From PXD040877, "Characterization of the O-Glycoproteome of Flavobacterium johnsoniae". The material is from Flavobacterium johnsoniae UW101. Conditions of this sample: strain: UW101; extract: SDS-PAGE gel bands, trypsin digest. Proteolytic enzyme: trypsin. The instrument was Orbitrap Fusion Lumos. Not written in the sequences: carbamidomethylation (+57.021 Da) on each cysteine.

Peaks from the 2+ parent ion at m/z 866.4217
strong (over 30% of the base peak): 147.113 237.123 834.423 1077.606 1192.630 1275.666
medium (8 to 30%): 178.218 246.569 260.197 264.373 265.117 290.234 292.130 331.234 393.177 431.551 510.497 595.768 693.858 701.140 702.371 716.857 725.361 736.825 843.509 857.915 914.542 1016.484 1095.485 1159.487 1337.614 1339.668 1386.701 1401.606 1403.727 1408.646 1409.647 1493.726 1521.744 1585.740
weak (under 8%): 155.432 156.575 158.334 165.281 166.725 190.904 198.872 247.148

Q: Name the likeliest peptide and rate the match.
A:
1) TYQM(+15.99)DYANRIEAIK (secure)

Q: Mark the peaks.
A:
  237.123 a2
  834.423 precursor-64^2
  1077.606 y9
  147.113 y1
  1275.666 y11-64
  1192.630 y10
  914.542 y8
  1337.614 b11-64
  331.234 y3
  265.117 b2
  1409.647 b12-64+i
  260.197 y2
  1408.646 b12-64
  725.361 y12-18^2
  1403.727 y12-64
  1339.668 y11
  1585.740 b13
  1401.606 b11
  393.177 b3
  843.509 y7
  857.915 precursor-17^2
  1095.485 b9-64
  1159.487 b9
  736.825 b12^2
  292.130 internal YQ

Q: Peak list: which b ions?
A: b2, b3, b9, b11, b12 and b13.

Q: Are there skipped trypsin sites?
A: No cut occurred after R9, so the count is 1.